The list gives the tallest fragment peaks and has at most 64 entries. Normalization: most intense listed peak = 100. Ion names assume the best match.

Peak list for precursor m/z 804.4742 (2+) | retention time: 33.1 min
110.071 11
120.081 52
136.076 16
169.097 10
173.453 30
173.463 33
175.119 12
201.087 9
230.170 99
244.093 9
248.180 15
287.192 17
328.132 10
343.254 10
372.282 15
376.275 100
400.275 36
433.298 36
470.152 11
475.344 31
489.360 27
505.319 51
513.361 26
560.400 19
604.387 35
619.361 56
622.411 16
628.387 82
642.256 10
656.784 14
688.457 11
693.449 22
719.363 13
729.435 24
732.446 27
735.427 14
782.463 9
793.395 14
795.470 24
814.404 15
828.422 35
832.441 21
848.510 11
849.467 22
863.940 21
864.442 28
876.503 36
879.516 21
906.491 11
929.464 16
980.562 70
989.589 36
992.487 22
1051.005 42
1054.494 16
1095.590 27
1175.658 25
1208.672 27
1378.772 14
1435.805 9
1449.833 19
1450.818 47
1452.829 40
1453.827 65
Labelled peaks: {"y1+": 376.275, "intact tag": 230.170, "b4+": 628.387, "y7+": 980.562, "y4+": 619.361, "Imm-F": 120.081, "b6+": 876.503, "y2+": 433.298, "b2+": 400.275, "b7+": 989.589, "y8+": 1095.590, "y5+": 732.446, "y9+": 1208.672, "b3+": 513.361, "b9+": 1175.658, "precursor-H2O++": 795.470, "b5+": 729.435, "y6+": 879.516, "b1+": 287.192, "a2+": 372.282, "a6+": 848.510, "int(GEG)": 244.093}
Candidate sequences:
1) [TMT6plex]-GLLDTFIGEGK[TMT6plex] (prob. 0.99)
PTMs: a TMT 6/10/11-plex tag on the N-terminus and a TMT 6/10/11-plex tag on K11
Formula: C68[13C]8H124N14[15N]2O21
Monoisotopic mass: 1606.9336 Da
Mass error: +0.2 ppm
Matched intensity: 49%
Species: Homo sapiens
Residues the ladder does not order: G8-E9

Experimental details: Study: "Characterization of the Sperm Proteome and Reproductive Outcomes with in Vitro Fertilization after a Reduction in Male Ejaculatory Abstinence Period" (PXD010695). Source species: Homo sapiens. Recorded for this sample: material: sperm from semen; clinical group: normal. Proteolysis was carried out with trypsin. Instrument = Orbitrap Fusion; fragmentation = HCD.